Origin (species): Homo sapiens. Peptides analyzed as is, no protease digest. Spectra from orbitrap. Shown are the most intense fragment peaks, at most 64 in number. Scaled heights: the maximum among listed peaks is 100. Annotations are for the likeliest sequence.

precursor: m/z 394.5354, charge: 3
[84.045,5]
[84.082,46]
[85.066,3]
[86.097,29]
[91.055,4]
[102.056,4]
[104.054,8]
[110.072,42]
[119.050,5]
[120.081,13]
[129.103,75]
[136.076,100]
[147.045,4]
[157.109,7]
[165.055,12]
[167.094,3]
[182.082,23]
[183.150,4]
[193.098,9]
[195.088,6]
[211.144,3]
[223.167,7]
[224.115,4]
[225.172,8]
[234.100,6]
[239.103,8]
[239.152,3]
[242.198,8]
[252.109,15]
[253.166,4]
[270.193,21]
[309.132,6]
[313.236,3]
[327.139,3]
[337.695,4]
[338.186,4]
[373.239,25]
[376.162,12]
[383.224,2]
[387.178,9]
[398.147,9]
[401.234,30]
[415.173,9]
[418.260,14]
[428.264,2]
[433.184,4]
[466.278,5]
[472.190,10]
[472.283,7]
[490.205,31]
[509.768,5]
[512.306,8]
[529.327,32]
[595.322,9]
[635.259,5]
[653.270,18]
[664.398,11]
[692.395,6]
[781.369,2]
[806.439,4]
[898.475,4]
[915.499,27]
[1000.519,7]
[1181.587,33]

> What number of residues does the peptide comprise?
10 amino acid residues.

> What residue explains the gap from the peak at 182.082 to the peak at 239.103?
Here the gap is 57.021, a match for glycine (G) with its residue mass of 57.021.

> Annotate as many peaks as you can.
84.082: imm. K-NH3, 86.097: imm. L/I, 104.054: imm. M, 110.072: imm. H, 136.076: imm. Y, 167.094: int(GH-CO), 182.082: y1, 195.088: int(GH), 239.103: y2, 242.198: a2, 252.109: int(GGH), 253.166: b2-NH3, 270.193: b2, 309.132: int(GGHG), 327.139: y6^2, 337.695: b5-H2O^2, 338.186: b5-NH3^2, 373.239: a3, 376.162: y3, 383.224: b3-H2O, 401.234: b3, 415.173: y4-H2O, 433.184: y4, 490.205: y5, 512.306: b4-NH3, 529.327: b4, 653.270: y6, 664.398: a5, 692.395: b5, 781.369: y7, 806.439: b7, 1000.519: b9, 1181.587: prec

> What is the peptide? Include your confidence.
RLMKYGGHGY, 99%